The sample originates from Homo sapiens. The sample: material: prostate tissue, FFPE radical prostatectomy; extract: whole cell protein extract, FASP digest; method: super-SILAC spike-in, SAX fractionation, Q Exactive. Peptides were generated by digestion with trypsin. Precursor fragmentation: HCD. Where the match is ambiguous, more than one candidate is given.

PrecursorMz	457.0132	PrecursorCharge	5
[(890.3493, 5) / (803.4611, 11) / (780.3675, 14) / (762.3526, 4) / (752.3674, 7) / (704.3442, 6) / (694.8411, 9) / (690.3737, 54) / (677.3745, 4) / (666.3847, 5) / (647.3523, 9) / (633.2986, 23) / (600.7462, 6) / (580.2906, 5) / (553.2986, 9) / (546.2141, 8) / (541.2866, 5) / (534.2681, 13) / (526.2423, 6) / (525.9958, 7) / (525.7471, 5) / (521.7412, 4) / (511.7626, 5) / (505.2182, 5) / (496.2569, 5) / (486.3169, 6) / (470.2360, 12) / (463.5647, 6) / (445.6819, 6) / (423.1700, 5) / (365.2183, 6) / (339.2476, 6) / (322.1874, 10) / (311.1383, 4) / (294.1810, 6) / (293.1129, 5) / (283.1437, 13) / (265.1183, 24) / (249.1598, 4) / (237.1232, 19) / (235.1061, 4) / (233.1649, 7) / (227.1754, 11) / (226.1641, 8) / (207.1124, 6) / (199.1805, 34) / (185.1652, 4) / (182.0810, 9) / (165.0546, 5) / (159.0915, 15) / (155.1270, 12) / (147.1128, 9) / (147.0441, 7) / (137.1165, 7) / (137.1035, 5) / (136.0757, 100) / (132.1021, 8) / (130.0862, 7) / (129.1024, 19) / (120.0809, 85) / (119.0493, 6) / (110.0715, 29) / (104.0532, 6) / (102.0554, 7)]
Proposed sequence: YENEKNN[Deamidated]GTAHFLEHMAFK
Match confidence: probable
Runners-up: YENEKN[Deamidated]NGTAHFLEHMAFK [unlikely]; YEN[Deamidated]EKNNGTAHFLEHMAFK [unlikely]
Chemical formula: C101H145N27O32S; Monoisotopic mass: 2280.0270 Da; Precursor error: +1.2 ppm; Bonds covered: 9 of 18; Protein: Mitochondrial-processing peptidase subunit beta (PMPCB, O75439); Position in protein: 91-109; Taxon: Homo sapiens
Ion assignments, taking the likeliest candidate: 147.1128 (y1), 294.1810 (y2), 365.2183 (y3), 496.2569 (y4), 762.3526 (y6), 511.7626 (y8++), 580.2906 (y9++), 694.8411 (y12++), 463.5647 (y12+++), 293.1129 (b2), 129.1024 (y1-H2O), 130.0862 (y1-NH3), 265.1183 (a2), 102.0554 (Imm-E), 104.0532 (Imm-M), 110.0715 (Imm-H), 120.0809 (Imm-F), 136.0757 (Imm-Y)